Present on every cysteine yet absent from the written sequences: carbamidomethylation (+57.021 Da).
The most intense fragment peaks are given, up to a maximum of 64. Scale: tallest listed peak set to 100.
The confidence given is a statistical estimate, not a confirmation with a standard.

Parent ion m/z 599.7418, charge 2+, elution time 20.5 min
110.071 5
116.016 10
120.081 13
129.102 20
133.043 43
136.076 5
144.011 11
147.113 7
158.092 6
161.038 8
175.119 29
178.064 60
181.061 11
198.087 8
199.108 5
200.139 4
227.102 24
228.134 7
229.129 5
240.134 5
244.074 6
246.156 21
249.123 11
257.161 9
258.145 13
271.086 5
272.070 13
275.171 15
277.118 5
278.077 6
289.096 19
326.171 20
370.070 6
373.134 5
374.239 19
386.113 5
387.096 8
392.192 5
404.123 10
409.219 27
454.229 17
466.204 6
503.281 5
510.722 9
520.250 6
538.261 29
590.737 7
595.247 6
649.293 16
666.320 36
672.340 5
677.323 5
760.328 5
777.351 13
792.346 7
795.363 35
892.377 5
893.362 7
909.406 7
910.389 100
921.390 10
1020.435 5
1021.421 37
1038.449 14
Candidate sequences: {"CQDEQQ(+0.98)YAR": 0.98}
Chemical formula: C47H71N15O20S
Precursor error: -2.5 ppm
Share of listed intensity explained: 58%
Bonds covered: 8 of 8
Measured neutral mass: 1197.469 Da
Order not shown by the fragments: none
Peak assignments:
133.04,a(1)
136.08,imm Y
158.09,y(1)-NH3
175.12,y(1)
229.13,y(2)-NH3
246.16,y(2)
271.09,b(2)-H2O
272.07,b(2)-NH3
289.10,b(2)
373.13,int. QDE
386.11,b(3)-H2O
387.10,b(3)-NH3
392.19,y(3)-NH3
404.12,b(3)
409.22,y(3)
510.72,y(8)-H2O²⁺
520.25,y(4)-H2O
538.26,y(4)
590.74,parent-H2O²⁺
649.29,y(5)-NH3
666.32,y(5)
777.35,y(6)-H2O
795.36,y(6)
892.38,y(7)-H2O
893.36,y(7)-NH3
910.39,y(7)
1020.44,y(8)-H2O
1021.42,y(8)-NH3
1038.45,y(8)

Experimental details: Origin (species): Homo sapiens. Conditions of this sample: clinical group: histologically normal; time: adult; material: platelets; extract: SDS-PAGE gel protein fractionation; method: gel fractionation, LTQ Orbitrap Elite; fraction: 08. Digested with trypsin. Peptide fragmentation: HCD.